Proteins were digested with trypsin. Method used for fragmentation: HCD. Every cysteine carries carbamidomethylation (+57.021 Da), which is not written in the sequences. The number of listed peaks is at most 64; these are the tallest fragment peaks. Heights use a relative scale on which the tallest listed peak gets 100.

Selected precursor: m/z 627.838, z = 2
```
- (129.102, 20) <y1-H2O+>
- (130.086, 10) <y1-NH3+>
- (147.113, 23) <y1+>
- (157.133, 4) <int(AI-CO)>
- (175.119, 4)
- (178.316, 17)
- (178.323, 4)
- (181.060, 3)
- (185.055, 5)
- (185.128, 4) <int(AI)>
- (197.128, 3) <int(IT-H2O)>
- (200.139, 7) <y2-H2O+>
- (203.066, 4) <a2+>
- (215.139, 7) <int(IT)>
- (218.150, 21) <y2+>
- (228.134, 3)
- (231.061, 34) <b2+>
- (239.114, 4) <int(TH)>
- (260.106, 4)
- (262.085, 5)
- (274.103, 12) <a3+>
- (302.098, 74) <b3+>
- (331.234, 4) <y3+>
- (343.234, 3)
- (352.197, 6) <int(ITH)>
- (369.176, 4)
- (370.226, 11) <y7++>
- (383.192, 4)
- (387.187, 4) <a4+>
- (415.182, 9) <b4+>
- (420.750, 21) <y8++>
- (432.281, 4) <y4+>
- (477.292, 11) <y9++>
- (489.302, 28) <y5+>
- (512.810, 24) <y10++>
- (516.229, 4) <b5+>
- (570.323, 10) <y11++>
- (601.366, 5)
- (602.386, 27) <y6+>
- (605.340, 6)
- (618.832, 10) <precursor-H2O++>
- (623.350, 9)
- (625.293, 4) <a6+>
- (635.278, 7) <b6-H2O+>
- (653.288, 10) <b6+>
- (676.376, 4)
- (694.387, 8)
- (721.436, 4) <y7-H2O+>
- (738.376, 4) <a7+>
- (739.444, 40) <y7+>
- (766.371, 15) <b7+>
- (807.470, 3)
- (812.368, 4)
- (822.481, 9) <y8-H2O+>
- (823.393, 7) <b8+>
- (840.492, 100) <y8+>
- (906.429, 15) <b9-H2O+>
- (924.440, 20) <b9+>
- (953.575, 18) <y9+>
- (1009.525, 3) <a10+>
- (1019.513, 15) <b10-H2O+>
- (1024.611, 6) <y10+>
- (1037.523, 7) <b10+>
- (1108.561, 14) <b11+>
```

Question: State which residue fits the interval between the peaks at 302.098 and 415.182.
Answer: Between the peaks lies a gap of 113.084, matching leucine or isoleucine (L/I), for which the residue mass is 113.084.

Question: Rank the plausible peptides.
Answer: DDAITHLGTIAK [confident]